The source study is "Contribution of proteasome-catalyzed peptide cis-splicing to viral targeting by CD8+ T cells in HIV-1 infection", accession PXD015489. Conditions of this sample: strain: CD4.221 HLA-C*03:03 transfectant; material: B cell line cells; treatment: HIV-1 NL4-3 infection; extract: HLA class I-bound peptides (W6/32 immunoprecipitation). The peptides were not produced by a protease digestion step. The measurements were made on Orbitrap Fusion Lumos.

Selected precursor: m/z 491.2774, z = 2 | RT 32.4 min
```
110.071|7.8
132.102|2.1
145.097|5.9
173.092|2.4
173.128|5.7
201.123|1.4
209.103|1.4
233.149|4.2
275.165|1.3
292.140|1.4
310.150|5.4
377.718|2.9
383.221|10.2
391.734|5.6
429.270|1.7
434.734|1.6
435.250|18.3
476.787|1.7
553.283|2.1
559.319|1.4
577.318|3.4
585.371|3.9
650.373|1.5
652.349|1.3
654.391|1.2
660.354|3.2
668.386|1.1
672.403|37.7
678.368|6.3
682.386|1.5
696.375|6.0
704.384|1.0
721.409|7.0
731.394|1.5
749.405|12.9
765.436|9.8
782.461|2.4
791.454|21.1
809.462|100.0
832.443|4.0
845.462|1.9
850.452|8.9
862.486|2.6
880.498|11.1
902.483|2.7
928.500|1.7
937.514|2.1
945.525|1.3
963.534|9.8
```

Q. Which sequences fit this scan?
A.
1) TAHSRPVTL (secure, 99%)

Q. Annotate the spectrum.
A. 809.462 y7 | 672.403 y6 | 791.454 y7-18 | 749.405 b7 | 880.498 y8 | 850.452 b8 | 110.071 H immonium | 721.409 a7 | 145.097 a2 | 173.128 internal-VT-28 | 310.150 b3 | 233.149 y2 | 832.443 b8-18 | 585.371 y5 | 862.486 y8-18 | 173.092 b2 | 553.283 b5 | 132.102 y1 | 429.270 y4 | 731.394 b7-18 | 201.123 internal-VT | 292.140 b3-18 | 209.103 internal-AH | 654.391 y6-18

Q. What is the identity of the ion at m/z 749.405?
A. m/z 749.405 is labelled b7, which refers to the first 7 residues (TAHSRPV), charge 1+.

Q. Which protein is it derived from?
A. E3 ubiquitin-protein ligase MIB2 (MIB2, Q96AX9), residues 135 to 143.